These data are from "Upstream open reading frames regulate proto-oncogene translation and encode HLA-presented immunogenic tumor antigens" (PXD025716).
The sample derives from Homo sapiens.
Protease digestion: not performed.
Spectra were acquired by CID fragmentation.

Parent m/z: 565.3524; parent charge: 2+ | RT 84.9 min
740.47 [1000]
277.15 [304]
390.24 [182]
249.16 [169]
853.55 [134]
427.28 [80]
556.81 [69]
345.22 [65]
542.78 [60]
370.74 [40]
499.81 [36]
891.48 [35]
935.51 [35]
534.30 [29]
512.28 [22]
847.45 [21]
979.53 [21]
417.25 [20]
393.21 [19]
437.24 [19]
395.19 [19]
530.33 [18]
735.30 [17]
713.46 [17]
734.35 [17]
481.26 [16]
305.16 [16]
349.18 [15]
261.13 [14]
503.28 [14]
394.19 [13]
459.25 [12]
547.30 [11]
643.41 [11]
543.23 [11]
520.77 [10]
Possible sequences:
- YLIPLLERL (0.99)
Calculated mass: 1128.6907 Da
Precursor error: -0.4 ppm
Explained intensity: 78%
Bonds covered: 6 of 8
Source protein: Probable ATP-dependent RNA helicase DDX6 (DDX6, P26196)
Residues: 150-158
Protein's organism: Homo sapiens
Order not fixed by the main ion series: Y1-L2, E7-R8
What each peak is:
740.47 [1000] <y6>
277.15 [304] <b2>
390.24 [182] <b3>
249.16 [169] <a2>
853.55 [134] <y7>
427.28 [80] <y7++>
556.81 [69] <unknown>
345.22 [65] <unknown>
542.78 [60] <unknown>
370.74 [40] <y6++>
499.81 [36] <b8++>
891.48 [35] <unknown>
935.51 [35] <unknown>
534.30 [29] <unknown>
512.28 [22] <unknown>
847.45 [21] <unknown>
979.53 [21] <unknown>
417.25 [20] <y3>
393.21 [19] <unknown>
437.24 [19] <unknown>
395.19 [19] <unknown>
530.33 [18] <y4>
735.30 [17] <unknown>
713.46 [17] <b6>
734.35 [17] <unknown>
481.26 [16] <unknown>
305.16 [16] <unknown>
349.18 [15] <unknown>
261.13 [14] <unknown>
503.28 [14] <unknown>
394.19 [13] <unknown>
459.25 [12] <unknown>
547.30 [11] <unknown>
643.41 [11] <y5>
543.23 [11] <unknown>
520.77 [10] <unknown>